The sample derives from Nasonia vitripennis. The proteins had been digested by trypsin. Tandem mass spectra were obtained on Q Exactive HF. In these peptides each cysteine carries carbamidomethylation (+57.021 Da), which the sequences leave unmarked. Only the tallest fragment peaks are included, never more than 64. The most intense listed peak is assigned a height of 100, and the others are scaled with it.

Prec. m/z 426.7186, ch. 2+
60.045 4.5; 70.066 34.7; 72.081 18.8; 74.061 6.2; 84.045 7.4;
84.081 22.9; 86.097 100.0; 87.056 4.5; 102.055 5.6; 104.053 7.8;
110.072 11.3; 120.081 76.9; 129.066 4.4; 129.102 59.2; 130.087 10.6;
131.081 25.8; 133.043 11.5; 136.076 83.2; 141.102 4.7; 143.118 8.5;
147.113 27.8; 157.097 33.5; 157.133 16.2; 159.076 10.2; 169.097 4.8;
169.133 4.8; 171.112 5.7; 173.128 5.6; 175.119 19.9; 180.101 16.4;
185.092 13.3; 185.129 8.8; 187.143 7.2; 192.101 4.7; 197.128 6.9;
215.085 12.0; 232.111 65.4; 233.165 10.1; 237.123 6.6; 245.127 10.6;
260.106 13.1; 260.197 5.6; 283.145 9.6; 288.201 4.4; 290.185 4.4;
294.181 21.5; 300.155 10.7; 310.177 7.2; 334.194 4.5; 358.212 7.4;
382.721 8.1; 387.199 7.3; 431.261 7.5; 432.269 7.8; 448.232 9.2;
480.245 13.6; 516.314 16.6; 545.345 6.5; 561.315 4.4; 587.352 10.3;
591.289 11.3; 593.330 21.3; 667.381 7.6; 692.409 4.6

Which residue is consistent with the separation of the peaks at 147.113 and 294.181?
Spacing 147.068 -> phenylalanine (F), residue mass 147.068.

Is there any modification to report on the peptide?
No, none.

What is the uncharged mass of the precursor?
851.423 Da = 2 × (m/z − 1.00728).

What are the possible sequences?
1. CVLGEFK (98%)

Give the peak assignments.
72.081: imm V | 84.045: imm E-H2O | 84.081: imm K-NH3 | 86.097: imm L/I | 102.055: imm E | 120.081: imm F | 129.102: y1-H2O | 130.087: y1-NH3 | 133.043: a1 | 147.113: y1 | 232.111: a2 | 260.106: b2 | 294.181: y2 | 300.155: internal-LGE | 480.245: y4 | 593.330: y5

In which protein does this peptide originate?
Chitinase (A0A7M7QHC3), residues 729 to 735.

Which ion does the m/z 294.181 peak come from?
You are looking at y2 at m/z 294.181, which corresponds to the last 2 residues (FK), charge 1+.